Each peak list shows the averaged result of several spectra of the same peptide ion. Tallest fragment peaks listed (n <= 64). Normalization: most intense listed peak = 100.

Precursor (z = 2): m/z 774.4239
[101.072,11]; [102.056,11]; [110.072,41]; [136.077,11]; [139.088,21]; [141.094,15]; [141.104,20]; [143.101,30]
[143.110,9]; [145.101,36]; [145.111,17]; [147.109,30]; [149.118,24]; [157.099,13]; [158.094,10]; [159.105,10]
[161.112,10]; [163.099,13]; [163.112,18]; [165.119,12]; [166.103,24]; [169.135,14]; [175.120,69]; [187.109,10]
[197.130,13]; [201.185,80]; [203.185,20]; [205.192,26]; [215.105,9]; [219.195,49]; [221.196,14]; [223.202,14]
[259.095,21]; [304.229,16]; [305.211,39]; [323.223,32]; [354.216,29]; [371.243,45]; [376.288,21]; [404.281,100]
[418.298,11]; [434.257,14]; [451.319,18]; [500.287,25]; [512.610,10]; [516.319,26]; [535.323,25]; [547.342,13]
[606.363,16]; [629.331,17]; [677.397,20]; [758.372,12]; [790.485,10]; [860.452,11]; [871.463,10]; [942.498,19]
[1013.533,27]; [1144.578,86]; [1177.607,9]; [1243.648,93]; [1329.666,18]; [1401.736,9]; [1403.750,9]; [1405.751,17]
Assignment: [iTRAQ8plex]-VMAAIEEEPVR (confident, 99%)
Monoisotopic mass: 1546.8332 Da | Intensity explained: 39% | Cleavages seen: 9 of 10 | Organism: Escherichia coli | Order not fixed by the main ion series: P9-V10
What each peak is: {"imm(E)": 102.056, "y1-NH3": 158.094, "y1": 175.120, "tag ion": 305.211, "y3-NH3": 354.216, "y3": 371.243, "a1": 376.288, "b1": 404.281, "y4": 500.287, "b2": 535.323, "b3": 606.363, "y5": 629.331, "b4": 677.397, "y6": 758.372, "b5": 790.485, "y7": 871.463, "y8": 942.498, "y9": 1013.533, "y10": 1144.578, "b8": 1177.607}

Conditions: This sample is of Escherichia coli origin. The technique used to fragment the peptides was HCD.